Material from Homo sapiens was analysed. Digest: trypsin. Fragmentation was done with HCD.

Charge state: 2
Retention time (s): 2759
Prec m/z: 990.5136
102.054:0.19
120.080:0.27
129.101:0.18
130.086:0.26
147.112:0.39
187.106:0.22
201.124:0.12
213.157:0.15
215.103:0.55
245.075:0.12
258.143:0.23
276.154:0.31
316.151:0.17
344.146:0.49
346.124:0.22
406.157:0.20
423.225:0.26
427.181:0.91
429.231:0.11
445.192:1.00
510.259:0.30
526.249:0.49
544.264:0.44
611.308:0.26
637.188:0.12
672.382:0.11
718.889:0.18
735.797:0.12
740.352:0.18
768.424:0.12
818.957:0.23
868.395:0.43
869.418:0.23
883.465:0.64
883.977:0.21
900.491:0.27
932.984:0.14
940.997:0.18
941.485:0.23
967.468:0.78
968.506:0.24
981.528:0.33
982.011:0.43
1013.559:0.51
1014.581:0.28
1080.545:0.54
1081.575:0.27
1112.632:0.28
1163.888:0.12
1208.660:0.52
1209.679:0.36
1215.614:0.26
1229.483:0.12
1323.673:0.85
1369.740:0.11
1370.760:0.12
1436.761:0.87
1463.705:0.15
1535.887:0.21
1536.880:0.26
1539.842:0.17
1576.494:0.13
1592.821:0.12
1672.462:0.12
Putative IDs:
- VDETVLDKIVQETSFEK (99%)
Modifications: none
Calculated monoisotopic mass: 1979.0099 Da
Mass error: +1.4 ppm
Intensity explained: 73%
Protein: Sulfotransferase 1C2 (SULT1C2, O00338)
Ion assignments:
ion	m/z
b_4	445.19
b_4-H2O	427.18
y_12	1436.76
y_11	1323.67
y_8	967.47
y_15++	883.47
b_2	215.10
y_9	1080.55
y_10	1208.66
b_9	1013.56
b_5-H2O	526.25
b_3	344.15
b_5	544.26
prec-NH3++	982.01
y_7	868.40
y_1	147.11
y_2	276.15
y_4	510.26
b_10	1112.63
Imm-F	120.08
y_1-NH3	130.09
y_5	611.31
y_3	423.23
y_2-H2O	258.14
y_14++	818.96
a_2	187.11
DET internal	346.12
Imm-E	102.05
y_6	740.35
y_1-H2O	129.10
y_12++	718.89
a_3	316.15
y_13++	768.42
DE internal	245.08
TV internal	201.12
b_12	1369.74